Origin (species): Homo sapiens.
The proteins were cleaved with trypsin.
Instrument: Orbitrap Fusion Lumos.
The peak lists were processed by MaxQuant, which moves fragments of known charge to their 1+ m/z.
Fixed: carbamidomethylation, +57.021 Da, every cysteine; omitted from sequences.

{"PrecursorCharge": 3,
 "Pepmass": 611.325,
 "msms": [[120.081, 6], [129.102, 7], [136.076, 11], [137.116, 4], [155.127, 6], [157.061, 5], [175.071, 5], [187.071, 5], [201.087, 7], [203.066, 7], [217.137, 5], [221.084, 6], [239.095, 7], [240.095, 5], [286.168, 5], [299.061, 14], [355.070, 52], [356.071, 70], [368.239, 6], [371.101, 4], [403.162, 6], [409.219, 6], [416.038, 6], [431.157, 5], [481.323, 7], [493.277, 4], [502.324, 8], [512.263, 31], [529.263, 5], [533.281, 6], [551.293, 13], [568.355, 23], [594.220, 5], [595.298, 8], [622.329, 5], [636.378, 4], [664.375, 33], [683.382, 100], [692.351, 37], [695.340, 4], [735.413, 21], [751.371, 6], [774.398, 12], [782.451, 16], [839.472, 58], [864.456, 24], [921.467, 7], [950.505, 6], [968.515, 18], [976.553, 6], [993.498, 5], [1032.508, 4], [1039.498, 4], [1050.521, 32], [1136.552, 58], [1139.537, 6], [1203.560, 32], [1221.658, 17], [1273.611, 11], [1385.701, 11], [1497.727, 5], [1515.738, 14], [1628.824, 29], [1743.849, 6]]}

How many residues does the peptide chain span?
Residues: 17.

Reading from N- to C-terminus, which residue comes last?
K (lysine).

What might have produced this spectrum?
ADDK[Label:13C(6)15N(2)]LIAEEGVDSLNVK[Label:13C(6)15N(2)] [0.99]

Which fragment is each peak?
ion	m/z
y1	155.127
y3	368.239
y4	481.323
y5	568.355
y6	683.382
y7	782.451
y8	839.472
y9	968.515
b2	187.071
b5	551.293
b6	664.375
b7	735.413
b8	864.456
b9	993.498
b10	1050.521
y1-H2O	137.116
y9-H2O	950.505
b5-H2O	533.281
b10-H2O	1032.508
a6	636.378

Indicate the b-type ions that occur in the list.
b2, b5, b6, b7, b8, b9 and b10.

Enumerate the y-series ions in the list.
y1, y3, y4, y5, y6, y7, y8 and y9.

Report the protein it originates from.
Mitochondrial proton/calcium exchanger protein (LETM1, O95202), residues 357 to 373.